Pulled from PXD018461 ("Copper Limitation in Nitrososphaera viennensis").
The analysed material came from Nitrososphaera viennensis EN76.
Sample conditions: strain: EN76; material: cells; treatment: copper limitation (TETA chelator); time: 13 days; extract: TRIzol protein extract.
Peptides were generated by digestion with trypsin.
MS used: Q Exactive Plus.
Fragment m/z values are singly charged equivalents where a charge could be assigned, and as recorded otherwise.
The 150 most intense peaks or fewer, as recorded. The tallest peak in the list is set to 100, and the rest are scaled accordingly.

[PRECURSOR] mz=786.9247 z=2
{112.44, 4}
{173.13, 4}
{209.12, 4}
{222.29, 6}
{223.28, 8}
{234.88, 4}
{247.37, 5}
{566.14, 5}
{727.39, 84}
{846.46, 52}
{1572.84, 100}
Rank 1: LAVPGRHDPC(+57.02)VVPR, about even
Neutral mass: 1571.835 Da
Peaks accounted for:
mz,ion
727.39,y6
846.46,b8
1572.84,precursor